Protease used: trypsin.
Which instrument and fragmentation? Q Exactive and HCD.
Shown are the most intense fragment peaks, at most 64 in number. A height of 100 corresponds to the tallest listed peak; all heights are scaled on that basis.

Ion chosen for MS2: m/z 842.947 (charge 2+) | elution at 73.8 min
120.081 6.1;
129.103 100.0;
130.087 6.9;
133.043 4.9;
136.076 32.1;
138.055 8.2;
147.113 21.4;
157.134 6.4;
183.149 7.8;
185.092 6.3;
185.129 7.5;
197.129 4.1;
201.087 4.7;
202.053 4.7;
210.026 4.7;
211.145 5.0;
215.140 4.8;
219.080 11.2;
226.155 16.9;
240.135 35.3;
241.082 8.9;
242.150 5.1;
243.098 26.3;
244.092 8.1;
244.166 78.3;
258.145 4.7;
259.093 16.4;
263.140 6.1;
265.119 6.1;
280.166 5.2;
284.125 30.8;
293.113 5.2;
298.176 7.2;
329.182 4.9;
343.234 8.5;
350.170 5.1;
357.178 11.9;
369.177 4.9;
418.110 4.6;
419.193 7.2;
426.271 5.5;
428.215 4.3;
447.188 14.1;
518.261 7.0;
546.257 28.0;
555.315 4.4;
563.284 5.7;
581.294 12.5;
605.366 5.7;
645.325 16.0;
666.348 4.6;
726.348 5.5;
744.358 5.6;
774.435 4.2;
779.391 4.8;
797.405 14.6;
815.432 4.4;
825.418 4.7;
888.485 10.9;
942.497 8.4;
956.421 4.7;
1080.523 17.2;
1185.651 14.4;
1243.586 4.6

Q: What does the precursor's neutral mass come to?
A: Neutral mass: 1683.879 Da; formula: (m/z − 1.00728) × 2.

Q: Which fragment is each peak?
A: y(1) +K at 147.11, y(2) +P at 244.17, y(3) +V at 343.23, y(5) +YV at 605.37, y(8) +PAD at 888.49, y(11) +PSL at 1185.65, b(2) +(+42.01)-AE at 243.10, b(7) at 797.41, b(10) +PAD at 1080.52, b(11) +Y at 1243.59, y(1)-H2O at 129.10, y(1)-NH3 at 130.09, y(2)-H2O at 226.16, b(7)-H2O at 779.39, internal PSL-H2O at 280.17, internal PAD at 284.13, internal PSL at 298.18, internal KPSL at 426.27, internal PADY at 447.19, internal PADYV at 546.26, internal PSLPAD at 581.29, internal PADYVV at 645.33, Y immonium at 136.08

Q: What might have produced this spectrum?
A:
* (+42.01)-AEEKPSLPADYVVPK 99%

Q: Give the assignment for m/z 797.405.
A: Assignment for m/z 797.405: b(7), i.e. the first 7 residues (AEEKPSL), charge 1+.

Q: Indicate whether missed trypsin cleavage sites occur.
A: There are none.

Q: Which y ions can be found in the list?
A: y1, y2, y3, y5, y8 and y11.

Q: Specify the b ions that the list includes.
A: b2, b7, b10 and b11.